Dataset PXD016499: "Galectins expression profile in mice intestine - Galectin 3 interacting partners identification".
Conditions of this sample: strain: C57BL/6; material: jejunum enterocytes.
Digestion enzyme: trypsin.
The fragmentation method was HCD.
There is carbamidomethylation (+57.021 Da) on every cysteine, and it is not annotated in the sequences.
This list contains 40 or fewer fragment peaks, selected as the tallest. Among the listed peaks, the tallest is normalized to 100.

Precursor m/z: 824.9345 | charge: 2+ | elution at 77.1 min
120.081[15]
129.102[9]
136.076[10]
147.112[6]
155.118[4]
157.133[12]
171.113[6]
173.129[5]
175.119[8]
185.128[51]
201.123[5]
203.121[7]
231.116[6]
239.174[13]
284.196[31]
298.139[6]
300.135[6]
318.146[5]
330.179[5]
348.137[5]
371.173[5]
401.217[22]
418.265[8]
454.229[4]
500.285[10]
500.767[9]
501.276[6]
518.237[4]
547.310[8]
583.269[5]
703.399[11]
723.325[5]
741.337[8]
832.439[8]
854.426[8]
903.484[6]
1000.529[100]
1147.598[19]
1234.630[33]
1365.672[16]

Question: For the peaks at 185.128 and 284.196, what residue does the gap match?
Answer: A gap of 99.068 fits valine (V), residue mass 99.068.

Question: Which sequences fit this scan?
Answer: IAVMSFPAEGVESAIK - 99%

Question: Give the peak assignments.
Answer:
147.112	y(1)
418.265	y(4)
547.310	y(5)
703.399	y(7)
832.439	y(8)
903.484	y(9)
1000.529	y(10)
500.767	y(10)++
1147.598	y(11)
1234.630	y(12)
1365.672	y(13)
185.128	b(2)
284.196	b(3)
129.102	y(1)-H2O
157.133	a(2)
171.113	internal AV
203.121	internal VM-CO
231.116	internal VM
298.139	internal PAE
300.135	internal VMS-H2O
318.146	internal VMS
454.229	internal PAEGV
583.269	internal PAEGVE
120.081	F immonium

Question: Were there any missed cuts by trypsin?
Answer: Count: 0.

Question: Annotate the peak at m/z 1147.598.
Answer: The ion y(11) accounts for m/z 1147.598: the last 11 residues (FPAEGVESAIK), charge 1+.

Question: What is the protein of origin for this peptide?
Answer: Cyclin-G-associated kinase (Gak, Q99KY4), residues 415 to 430.